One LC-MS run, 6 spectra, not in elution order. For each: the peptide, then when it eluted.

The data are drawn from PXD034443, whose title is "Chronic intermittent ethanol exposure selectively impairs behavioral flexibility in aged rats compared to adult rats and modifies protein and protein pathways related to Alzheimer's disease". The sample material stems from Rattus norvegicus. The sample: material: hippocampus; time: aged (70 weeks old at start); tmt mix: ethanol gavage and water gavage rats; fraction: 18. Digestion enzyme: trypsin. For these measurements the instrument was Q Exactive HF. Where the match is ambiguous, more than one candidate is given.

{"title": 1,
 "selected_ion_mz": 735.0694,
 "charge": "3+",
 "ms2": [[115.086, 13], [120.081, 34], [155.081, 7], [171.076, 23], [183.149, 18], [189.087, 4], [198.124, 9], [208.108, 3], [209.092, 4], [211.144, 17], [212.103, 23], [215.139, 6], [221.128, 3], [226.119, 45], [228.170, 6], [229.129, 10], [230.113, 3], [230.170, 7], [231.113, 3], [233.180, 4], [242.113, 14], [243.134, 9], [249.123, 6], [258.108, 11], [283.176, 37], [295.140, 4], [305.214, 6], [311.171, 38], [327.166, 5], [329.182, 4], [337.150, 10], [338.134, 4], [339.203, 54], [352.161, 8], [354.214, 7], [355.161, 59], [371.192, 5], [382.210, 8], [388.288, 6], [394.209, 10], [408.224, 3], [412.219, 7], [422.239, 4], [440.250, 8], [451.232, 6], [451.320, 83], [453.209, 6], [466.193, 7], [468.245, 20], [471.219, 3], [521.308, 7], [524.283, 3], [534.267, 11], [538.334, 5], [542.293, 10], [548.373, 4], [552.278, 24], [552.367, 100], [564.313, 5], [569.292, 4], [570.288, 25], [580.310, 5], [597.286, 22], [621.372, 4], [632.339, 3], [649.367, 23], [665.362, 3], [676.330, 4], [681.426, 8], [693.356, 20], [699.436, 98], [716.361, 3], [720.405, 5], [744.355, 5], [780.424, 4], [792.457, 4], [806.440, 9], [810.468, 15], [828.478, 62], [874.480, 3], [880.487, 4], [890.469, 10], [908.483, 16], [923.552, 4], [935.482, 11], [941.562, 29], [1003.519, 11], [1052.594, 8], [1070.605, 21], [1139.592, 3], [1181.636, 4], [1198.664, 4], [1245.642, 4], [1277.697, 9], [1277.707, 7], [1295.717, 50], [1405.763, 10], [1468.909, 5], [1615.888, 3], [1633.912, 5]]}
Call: TSAPGGVPLQPQELEFTK(tmtpro) (secure, 99%)
Marked peaks: 120.081 (immonium F); 155.081 (int(PG)); 171.076 (b2-H2O); 183.149 (int(PL-CO)); 189.087 (b2); 198.124 (int(QP-CO)); 211.144 (int(PL)); 212.103 (int(PGG)); 215.139 (int(EL-CO)); 221.128 (int(FT-CO)); 226.119 (int(QP)); 230.113 (int(QE-CO)); 231.113 (int(FT-H2O)); 242.113 (b3-H2O); 243.134 (int(EL)); 249.123 (int(FT)); 258.108 (int(QE)); 305.214 (intact tag); 311.171 (int(PGGV)); 337.150 (int(PQE-H2O)); 339.203 (int(PLQ)); 355.161 (int(PQE)); 371.192 (int(QEL)); 408.224 (int(PGGVP)); 451.320 (y1); 453.209 (b6-H2O); 468.245 (int(PQEL)); 471.219 (b6); 521.308 (int(PGGVPL)); 542.293 (a7); 552.278 (b7-H2O); 552.367 (y2); 564.313 (int(PLQPQ)); 570.288 (b7); 597.286 (int(PQELE)); 681.426 (y3-H2O); 693.356 (int(PLQPQE)); 699.436 (y3); 744.355 (int(PQELEF)); 780.424 (b9); 810.468 (y4-H2O); 828.478 (y4); 880.487 (a10); 890.469 (b10-H2O); 908.483 (b10); 923.552 (y5-H2O); 941.562 (y5); 1052.594 (y6-H2O); 1070.605 (y6); 1181.636 (y7-NH3); 1198.664 (y7); 1277.707 (y8-H2O); 1295.717 (y8); 1405.763 (y9-H2O); 1615.888 (y11-H2O); 1633.912 (y11)
Recorded at 75.9 min

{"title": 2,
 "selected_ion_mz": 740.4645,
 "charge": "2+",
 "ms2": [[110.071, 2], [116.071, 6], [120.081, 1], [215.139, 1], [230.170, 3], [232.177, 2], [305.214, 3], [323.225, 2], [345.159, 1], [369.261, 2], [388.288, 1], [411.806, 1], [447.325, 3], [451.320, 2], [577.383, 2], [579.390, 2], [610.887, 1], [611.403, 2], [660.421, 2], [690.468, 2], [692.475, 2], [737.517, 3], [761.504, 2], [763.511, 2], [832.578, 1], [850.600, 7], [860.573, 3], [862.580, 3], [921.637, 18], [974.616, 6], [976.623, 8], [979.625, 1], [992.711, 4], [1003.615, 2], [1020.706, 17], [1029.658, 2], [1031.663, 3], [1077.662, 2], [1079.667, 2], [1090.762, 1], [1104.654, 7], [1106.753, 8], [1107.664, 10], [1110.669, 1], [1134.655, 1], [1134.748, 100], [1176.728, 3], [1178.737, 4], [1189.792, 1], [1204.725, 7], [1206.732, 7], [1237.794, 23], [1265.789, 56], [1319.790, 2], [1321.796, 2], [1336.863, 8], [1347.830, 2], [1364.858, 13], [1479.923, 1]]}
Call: (tmtpro)-K(tmtpro)LAVNMVP (secure, 99%)
Marked peaks: 116.071 (y1); 215.139 (y2); 305.214 (intact tag); 345.159 (int(VNM)); 737.517 (b1); 850.600 (b2); 921.637 (b3); 992.711 (a4); 1020.706 (b4); 1106.753 (a5); 1134.748 (b5); 1237.794 (a6); 1265.789 (b6); 1336.863 (a7); 1347.830 (b7-NH3); 1364.858 (b7); 1479.923 (prec)
Recorded at 69.2 min

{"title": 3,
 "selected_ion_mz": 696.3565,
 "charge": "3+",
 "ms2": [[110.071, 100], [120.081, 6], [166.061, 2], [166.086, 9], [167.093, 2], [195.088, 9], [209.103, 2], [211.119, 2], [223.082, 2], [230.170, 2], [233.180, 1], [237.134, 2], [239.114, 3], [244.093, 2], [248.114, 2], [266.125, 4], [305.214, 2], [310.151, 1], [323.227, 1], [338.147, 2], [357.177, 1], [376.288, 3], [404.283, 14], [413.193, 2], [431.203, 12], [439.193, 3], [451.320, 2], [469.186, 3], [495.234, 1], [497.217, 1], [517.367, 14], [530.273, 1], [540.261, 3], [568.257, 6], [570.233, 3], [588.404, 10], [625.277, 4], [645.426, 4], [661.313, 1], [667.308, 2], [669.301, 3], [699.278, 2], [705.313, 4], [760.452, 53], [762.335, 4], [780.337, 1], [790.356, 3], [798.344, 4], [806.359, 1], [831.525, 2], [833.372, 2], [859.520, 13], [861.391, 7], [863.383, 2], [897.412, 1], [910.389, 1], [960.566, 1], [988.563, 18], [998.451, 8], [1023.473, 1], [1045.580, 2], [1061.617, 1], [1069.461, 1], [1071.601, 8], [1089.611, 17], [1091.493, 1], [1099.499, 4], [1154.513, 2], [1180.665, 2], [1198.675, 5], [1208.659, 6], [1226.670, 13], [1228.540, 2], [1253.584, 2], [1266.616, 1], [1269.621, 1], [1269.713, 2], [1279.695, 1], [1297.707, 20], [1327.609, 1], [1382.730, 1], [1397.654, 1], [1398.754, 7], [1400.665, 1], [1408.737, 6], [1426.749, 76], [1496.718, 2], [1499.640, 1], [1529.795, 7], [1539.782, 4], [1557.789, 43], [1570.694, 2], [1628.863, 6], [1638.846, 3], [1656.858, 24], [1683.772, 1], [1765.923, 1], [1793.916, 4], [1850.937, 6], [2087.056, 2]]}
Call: (tmtpro)-VLAGDVETHAEMVHGAF (secure, 99%)
Marked peaks: 110.071 (immonium H); 120.081 (immonium F); 166.086 (y1); 167.093 (int(HG-CO)); 195.088 (int(HG)); 209.103 (int(HA)); 211.119 (int(TH-CO)); 237.134 (int(VH)); 239.114 (int(TH)); 244.093 (int(AGD)); 266.125 (int(HGA)); 305.214 (intact tag); 310.151 (int(THA)); 338.147 (int(HAE)); 357.177 (int(LAGD)); 376.288 (a1); 404.283 (b1); 413.193 (y4-H2O); 431.203 (y4); 439.193 (int(ETHA)); 469.186 (int(HAEM)); 497.217 (int(EMVH)); 517.367 (b2); 530.273 (y5); 588.404 (b3); 645.426 (b4); 661.313 (y6); 760.452 (b5); 790.356 (y7); 831.525 (a6); 859.520 (b6); 861.391 (y8); 960.566 (a7); 988.563 (b7); 998.451 (y9); 1061.617 (a8); 1071.601 (b8-H2O); 1089.611 (b8); 1099.499 (y10); 1198.675 (a9); 1208.659 (b9-H2O); 1226.670 (b9); 1228.540 (y11); 1269.713 (a10); 1279.695 (b10-H2O); 1297.707 (b10); 1327.609 (y12); 1398.754 (a11); 1408.737 (b11-H2O); 1426.749 (b11); 1529.795 (a12); 1539.782 (b12-H2O); 1557.789 (b12); 1570.694 (y15); 1628.863 (a13); 1638.846 (b13-H2O); 1656.858 (b13); 1683.772 (y16); 1765.923 (a14); 1793.916 (b14); 1850.937 (b15); 2087.056 (prec)
Recorded at 66.1 min

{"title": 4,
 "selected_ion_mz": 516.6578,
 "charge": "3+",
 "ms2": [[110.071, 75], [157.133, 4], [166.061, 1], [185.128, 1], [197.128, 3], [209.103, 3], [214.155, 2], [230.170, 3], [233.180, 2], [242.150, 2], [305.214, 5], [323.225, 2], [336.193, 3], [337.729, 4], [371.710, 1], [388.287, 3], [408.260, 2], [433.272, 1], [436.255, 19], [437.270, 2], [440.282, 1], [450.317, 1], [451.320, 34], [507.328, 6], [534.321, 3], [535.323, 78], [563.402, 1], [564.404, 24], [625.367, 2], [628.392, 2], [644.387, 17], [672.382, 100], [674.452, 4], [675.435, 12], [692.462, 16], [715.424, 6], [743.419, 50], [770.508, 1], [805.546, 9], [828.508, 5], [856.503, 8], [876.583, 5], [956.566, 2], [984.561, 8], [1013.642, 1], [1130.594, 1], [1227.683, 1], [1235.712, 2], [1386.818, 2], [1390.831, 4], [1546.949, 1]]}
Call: (tmtpro)-MVHAIQIK(tmtpro) (secure, 99%)
Marked peaks: 110.071 (immonium H); 157.133 (int(AI-CO)); 185.128 (int(AI)); 209.103 (int(HA)); 214.155 (int(IQ-CO)); 242.150 (int(IQ)); 305.214 (intact tag); 408.260 (a1); 436.255 (b1); 451.320 (y1); 507.328 (y6^2); 535.323 (b2); 564.404 (y2); 644.387 (a3); 672.382 (b3); 674.452 (y3-H2O); 675.435 (y3-NH3); 692.462 (y3); 715.424 (a4); 743.419 (b4); 805.546 (y4); 828.508 (a5); 856.503 (b5); 876.583 (y5); 956.566 (a6); 984.561 (b6); 1013.642 (y6)
Recorded at 51.0 min

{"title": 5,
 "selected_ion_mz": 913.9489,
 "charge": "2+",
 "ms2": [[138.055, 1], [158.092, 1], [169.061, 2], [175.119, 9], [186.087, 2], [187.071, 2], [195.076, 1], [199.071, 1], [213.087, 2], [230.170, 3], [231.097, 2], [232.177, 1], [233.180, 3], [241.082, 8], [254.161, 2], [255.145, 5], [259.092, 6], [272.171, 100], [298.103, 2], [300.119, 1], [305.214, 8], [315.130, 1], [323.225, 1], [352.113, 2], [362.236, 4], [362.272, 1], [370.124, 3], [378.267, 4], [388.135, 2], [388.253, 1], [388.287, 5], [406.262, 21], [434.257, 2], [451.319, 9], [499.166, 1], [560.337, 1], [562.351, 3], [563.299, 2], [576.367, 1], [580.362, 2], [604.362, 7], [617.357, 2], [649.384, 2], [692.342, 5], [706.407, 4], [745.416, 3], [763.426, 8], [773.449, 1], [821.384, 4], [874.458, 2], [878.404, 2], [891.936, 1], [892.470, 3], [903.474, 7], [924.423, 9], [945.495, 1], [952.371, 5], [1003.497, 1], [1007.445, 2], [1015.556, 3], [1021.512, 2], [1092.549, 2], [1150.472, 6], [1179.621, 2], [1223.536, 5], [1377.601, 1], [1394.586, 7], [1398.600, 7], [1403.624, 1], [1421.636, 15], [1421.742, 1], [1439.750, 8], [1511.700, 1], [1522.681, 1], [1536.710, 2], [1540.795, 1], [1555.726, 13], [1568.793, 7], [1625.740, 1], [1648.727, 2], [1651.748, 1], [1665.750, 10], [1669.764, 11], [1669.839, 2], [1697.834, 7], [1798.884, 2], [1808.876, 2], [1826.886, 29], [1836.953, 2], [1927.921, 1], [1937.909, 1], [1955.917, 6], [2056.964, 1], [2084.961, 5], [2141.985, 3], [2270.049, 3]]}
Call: (tmtpro)-TPTPSDLYC(cam)TDPR (secure, 99%)
Marked peaks: 158.092 (y1-NH3); 175.119 (y1); 213.087 (int(DP)); 254.161 (y2-H2O); 255.145 (y2-NH3); 272.171 (y2); 300.119 (int(PSD)); 305.214 (intact tag); 378.267 (a1); 406.262 (b1); 576.367 (a3); 604.362 (b3); 903.474 (b6); 924.423 (y7); 1179.621 (b8); 1223.536 (y10); 1403.624 (y12-H2O); 1421.636 (y12); 1555.726 (b11); 1826.886 (prec)
Recorded at 52.0 min

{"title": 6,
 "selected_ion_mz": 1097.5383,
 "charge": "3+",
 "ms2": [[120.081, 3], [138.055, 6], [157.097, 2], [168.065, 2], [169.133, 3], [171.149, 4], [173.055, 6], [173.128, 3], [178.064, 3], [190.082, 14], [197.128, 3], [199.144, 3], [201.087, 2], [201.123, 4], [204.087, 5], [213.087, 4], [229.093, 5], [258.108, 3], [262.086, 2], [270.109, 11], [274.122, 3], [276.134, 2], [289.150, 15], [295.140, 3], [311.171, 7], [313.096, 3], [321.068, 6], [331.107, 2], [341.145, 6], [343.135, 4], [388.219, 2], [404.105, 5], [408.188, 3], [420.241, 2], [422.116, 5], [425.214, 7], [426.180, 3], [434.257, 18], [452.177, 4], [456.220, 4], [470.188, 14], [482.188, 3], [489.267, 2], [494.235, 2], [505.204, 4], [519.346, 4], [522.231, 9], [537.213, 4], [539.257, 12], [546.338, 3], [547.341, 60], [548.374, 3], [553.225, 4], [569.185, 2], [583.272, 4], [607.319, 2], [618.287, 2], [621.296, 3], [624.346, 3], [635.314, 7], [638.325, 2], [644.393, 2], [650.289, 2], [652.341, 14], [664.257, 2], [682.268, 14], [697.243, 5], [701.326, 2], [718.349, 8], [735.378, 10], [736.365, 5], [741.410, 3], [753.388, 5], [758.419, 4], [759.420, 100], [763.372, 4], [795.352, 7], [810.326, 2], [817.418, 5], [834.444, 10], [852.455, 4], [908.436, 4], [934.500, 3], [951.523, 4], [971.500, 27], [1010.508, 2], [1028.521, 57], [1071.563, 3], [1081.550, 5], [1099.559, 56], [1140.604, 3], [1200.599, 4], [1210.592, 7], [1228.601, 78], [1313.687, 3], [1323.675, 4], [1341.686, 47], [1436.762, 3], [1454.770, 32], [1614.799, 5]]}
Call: (tmtpro)-EIPDPDGAELLC(cam)C(cam)TFQPVNNNLTVVGN (secure, 99%)
Marked peaks: 120.081 (immonium F); 157.097 (int(VG)); 169.133 (int(PV-CO)); 171.149 (int(VV-CO)); 173.055 (y2-NH3); 173.128 (int(TV-CO)); 190.082 (y2); 197.128 (int(PV)); 199.144 (int(VV)); 201.087 (int(AE)); 201.123 (int(TV)); 213.087 (int(PD)); 229.093 (int(NN)); 258.108 (int(GAE)); 262.086 (int(C(cam)T)); 270.109 (int(PDG)); 274.122 (int(LC(cam))); 276.134 (int(FQ)); 289.150 (y3); 311.171 (int(PVN)); 321.068 (int(C(cam)C(cam))); 341.145 (int(PDGA)); 343.135 (int(NNN)); 388.219 (y4); 404.105 (int(C(cam)C(cam)T-H2O)); 422.116 (int(C(cam)C(cam)T)); 425.214 (int(PVNN)); 434.257 (b1); 456.220 (int(NNNL)); 470.188 (int(PDGAE)); 482.188 (int(PDPDG)); 489.267 (y5); 519.346 (a2); 537.213 (int(C(cam)TFQ)); 539.257 (int(PVNNN)); 547.341 (b2); 553.225 (int(PDPDGA)); 569.185 (int(C(cam)C(cam)TF)); 583.272 (int(PDGAEL)); 644.393 (b3); 652.341 (int(PVNNNL)); 741.410 (b4-H2O); 759.420 (b4); 971.500 (b6); 1010.508 (b7-H2O); 1028.521 (b7); 1071.563 (a8); 1081.550 (b8-H2O); 1099.559 (b8); 1140.604 (y11); 1200.599 (a9); 1210.592 (b9-H2O); 1228.601 (b9); 1313.687 (a10); 1323.675 (b10-H2O); 1341.686 (b10); 1436.762 (b11-H2O); 1454.770 (b11); 1614.799 (b12)
Recorded at 102.2 min